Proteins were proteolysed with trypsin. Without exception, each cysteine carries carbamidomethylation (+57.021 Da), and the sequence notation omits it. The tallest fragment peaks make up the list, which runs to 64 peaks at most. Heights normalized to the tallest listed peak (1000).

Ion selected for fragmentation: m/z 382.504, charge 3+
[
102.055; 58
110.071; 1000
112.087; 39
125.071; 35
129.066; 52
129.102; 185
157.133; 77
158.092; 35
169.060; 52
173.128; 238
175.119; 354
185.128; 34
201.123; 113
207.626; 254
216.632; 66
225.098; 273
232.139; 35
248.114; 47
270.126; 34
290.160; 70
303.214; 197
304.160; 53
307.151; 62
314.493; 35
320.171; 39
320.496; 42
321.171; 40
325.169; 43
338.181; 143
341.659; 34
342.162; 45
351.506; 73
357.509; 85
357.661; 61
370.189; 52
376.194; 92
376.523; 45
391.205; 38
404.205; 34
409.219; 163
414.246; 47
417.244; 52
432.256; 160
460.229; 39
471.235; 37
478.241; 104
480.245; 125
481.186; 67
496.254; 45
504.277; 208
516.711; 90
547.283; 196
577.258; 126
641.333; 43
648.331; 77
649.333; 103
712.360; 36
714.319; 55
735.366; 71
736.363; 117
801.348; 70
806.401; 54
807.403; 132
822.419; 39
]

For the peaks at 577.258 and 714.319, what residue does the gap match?
They sit 137.061 apart, and that matches histidine (H) (residue mass 137.059).

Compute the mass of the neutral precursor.
Neutral mass = 3 × (m/z − 1.00728) = 1144.490 Da.

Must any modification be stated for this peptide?
No modification to report.

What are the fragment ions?
175.12 is y1; 232.14 is y2; 577.26 is y5; 714.32 is y6; 357.66 is y6++; 801.35 is y7; 516.71 is y9++; 185.13 is b2; 158.09 is y1-NH3; 157.13 is a2; 102.06 is immonium E; 110.07 is immonium H; 112.09 is immonium R-NH3

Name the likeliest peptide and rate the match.
LACSHSEEGR
Conf.: confident
Other candidates: none found
Another precursor seems to contribute: HSLASTDEKR [z=3] - 225.10 is b2; 303.21 is y2; 338.18 is b3; 409.22 is b4; 432.26 is y3; 496.25 is b5; 547.28 is y4; 648.33 is y5; 735.37 is y6; 806.40 is y7